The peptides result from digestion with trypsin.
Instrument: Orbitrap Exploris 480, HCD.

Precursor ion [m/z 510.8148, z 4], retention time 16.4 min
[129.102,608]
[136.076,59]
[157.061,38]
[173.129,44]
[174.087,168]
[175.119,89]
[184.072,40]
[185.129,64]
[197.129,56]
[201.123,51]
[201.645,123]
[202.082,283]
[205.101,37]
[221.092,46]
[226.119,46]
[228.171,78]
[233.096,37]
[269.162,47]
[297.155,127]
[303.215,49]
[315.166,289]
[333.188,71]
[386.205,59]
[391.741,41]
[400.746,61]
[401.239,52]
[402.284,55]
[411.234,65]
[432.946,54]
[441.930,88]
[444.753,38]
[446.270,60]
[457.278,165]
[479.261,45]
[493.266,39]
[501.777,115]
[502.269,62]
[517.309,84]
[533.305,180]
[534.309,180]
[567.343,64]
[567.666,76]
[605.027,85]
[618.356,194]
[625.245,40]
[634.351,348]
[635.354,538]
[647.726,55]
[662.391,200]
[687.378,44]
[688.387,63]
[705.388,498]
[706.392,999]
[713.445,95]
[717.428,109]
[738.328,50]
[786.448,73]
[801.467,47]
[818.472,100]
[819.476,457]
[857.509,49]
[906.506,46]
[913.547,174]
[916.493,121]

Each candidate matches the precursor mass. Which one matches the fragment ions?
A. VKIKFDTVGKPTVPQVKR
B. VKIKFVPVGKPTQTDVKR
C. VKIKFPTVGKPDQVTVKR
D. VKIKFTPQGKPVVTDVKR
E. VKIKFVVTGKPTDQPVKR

Result: D, VKIKFTPQGKPVVTDVKR.

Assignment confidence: secure
Annotation:
mz,ion
175.119,y1
303.215,y2
402.284,y3
201.645,y3++
517.309,y4
618.356,y5
717.428,y6
913.547,y8
457.278,y8++
662.391,y12++
441.930,y12+++
786.448,y14++
605.027,y16+++
647.726,y17+++
228.171,b2
411.234,internal PQGK
Another precursor seems to contribute: NSLATSISAR, 2+, precursor 510.28. Ions: b2 202.082, b3 315.166, y3 333.188, b4 386.205, y4 446.270, y5 533.305, y6 634.351, y7 705.388, y8 818.472